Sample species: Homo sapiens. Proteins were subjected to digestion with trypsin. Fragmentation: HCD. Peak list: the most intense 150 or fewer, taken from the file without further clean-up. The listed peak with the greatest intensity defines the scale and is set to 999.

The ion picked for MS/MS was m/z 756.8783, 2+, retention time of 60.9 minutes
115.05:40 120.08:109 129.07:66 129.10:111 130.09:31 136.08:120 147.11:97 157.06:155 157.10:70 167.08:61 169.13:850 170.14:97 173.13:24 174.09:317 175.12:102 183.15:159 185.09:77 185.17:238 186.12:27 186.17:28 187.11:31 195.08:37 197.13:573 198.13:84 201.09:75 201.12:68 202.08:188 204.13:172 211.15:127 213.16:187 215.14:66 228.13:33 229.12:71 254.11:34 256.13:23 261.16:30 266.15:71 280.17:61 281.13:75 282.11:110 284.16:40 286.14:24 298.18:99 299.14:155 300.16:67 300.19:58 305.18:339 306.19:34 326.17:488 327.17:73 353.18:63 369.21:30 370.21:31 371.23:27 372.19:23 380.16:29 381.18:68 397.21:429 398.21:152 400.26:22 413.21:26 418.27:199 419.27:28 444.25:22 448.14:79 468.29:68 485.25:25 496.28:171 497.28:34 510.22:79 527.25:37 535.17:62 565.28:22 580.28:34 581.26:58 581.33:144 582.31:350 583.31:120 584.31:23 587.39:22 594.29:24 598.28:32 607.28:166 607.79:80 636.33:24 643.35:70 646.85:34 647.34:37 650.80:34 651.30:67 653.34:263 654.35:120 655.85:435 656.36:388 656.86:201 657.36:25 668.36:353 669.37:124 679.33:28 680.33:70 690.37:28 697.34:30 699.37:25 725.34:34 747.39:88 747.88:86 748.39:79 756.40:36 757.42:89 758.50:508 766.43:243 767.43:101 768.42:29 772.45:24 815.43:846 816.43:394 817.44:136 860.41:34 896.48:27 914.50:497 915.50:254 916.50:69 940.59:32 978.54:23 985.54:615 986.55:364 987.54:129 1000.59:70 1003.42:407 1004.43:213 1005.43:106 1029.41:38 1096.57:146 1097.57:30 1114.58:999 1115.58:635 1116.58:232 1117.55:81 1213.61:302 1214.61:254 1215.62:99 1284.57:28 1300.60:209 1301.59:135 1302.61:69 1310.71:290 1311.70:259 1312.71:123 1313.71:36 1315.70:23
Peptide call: NSPVEAVFSYLTGK selected as M+1
Est. probability: 90%
Calculated monoisotopic mass: 1510.7668 Da; Intensity explained: 66%; Protein: Nuclear pore complex protein Nup98-Nup96 (NUP98, P52948); Location: 1328-1341; Species: Homo sapiens; Observed mass: 1511.742 Da (M+1 peak); Residues whose order the peaks leave open: none
Ions assigned:
120.08	imm. F
129.10	y1-H2O+
130.09	y1-NH3+
136.08	imm. Y
147.11	y1+
157.10	internal-SP-CO
167.08	internal-SP-H2O
169.13	internal-PV-CO
170.14	internal-PV-CO iso1
174.09	a2+
185.09	internal-SP
186.12	y2-H2O+
187.11	y2-NH3+
197.13	internal-PV
198.13	internal-PV iso1
201.09	internal-EA
201.12	internal-VE-CO
202.08	b2+
204.13	y2+
215.14	internal-LT
229.12	internal-VE
266.15	internal-SPV-H2O
281.13	b3-H2O+
282.11	b3-NH3+
284.16	internal-SPV
299.14	b3+
300.16	internal-VEA
305.18	y3+
306.19	y3+ iso1
326.17	internal-PVE
327.17	internal-PVE iso1
381.18	b4-NH3+
397.21	internal-PVEA
398.21	internal-PVEA iso1
400.26	y4-H2O+
413.21	internal-SPVE
418.27	y4+
419.27	y4+ iso1
496.28	internal-PVEAV
497.28	internal-PVEAV iso1
510.22	b5-NH3+
527.25	b5+
580.28	b6-H2O+
581.26	b6-NH3+
581.33	y5+
598.28	b6+
643.35	internal-PVEAVF
646.85	y12-H2O++
647.34	y12-NH3++
655.85	y12++
656.36	y12++ iso1
656.86	y12++ iso2
657.36	y12++ iso3
668.36	y6+
669.37	y6+ iso1
680.33	b7-NH3+
690.37	y13-H2O++
699.37	y13++
747.39	prec-H2O++
747.88	prec-NH3++
756.40	prec++
815.43	y7+
816.43	y7+ iso1
817.44	y7+ iso2
914.50	y8+
915.50	y8+ iso1
916.50	y8+ iso2
985.54	y9+
986.55	y9+ iso1
987.54	y9+ iso2
1096.57	y10-H2O+
1097.57	y10-H2O+ iso1
1114.58	y10+
1115.58	y10+ iso1
1116.58	y10+ iso2
1310.71	y12+